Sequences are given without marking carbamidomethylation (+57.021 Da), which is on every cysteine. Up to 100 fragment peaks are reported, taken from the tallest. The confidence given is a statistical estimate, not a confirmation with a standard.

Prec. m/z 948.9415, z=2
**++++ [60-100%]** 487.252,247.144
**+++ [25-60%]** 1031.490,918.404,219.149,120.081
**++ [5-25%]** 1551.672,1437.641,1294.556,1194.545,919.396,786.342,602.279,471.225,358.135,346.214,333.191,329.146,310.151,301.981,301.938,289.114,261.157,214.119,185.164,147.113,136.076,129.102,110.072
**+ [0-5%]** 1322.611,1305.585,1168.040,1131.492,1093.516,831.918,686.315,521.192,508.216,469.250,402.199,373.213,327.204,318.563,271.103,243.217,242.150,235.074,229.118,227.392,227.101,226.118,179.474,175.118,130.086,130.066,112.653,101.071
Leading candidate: VFVNDQYLNW(+15.99)DPENK
Chance of being right: 0.90
Other candidates: nothing close
Modifications: oxidation on W10
Molecular formula: C86H121N21O28
Calculated mass: 1895.8690 Da
Mass error: -0.3 ppm
Bond coverage: 12 of 14
Protein: Phosphoenolpyruvate carboxykinase (ATP) 2 (PCK2, B5X574)
Protein positions: 238-252
Species: Arabidopsis thaliana
Order not fixed by the main ion series: V1-F2, P12-E13
Ion assignments:
101.07,Q immonium
120.08,F immonium
129.10,y1-18
130.09,y1-17
136.08,Y immonium
147.11,y1
214.12,internal VN
219.15,a2
227.10,internal PE
247.14,b2
261.16,y2
329.15,internal VND
346.21,b3
358.14,internal NDQ
487.25,y4
602.28,y5
686.32,b6-17
786.34,y6-18
918.40,y7
1031.49,y8
1093.52,b9
1194.55,y9
1305.59,y10-17
1322.61,y10
1437.64,y11
1551.67,y12

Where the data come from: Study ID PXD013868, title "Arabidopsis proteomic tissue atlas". Source organism: Arabidopsis thaliana. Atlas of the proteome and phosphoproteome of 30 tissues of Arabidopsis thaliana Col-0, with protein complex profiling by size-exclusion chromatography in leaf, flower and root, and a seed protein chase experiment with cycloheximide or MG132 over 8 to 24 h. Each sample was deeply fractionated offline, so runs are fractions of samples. The sample: strain: Columbia-0; genotype: wild type. Enzymatic digestion was performed using trypsin. Mass spectrometer Q Exactive HF, fragmentation HCD.